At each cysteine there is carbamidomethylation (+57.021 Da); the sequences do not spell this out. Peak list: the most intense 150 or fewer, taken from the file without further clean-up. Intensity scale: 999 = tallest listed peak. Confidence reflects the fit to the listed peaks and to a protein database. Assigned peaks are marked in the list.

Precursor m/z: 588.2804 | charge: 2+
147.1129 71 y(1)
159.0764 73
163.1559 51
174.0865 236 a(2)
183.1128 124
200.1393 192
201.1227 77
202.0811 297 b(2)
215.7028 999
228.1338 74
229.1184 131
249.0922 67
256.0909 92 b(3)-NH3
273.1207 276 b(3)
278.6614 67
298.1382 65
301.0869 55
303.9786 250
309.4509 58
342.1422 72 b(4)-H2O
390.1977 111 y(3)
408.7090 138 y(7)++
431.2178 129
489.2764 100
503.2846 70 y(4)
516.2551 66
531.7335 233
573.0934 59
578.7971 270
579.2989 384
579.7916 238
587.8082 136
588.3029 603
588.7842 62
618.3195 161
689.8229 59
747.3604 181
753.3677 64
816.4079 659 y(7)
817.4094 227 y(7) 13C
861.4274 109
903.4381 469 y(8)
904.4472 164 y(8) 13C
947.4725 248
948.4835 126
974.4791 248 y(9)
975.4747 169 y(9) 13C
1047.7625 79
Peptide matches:
#1 NSASPSELNEK [0.99]
Chemical formula: C47H78N14O21; Calculated mass: 1174.5466 Da; Error: -0.3 ppm; Intensity explained: 37%; Cleavages seen: 6 of 10; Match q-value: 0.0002; Species: Bos taurus

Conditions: Organism: Bos taurus. The sample: material: hypothalamic arcuate nucleus. Digestion of the proteins employed trypsin. Instrument: Q Exactive HF; fragmentation: HCD.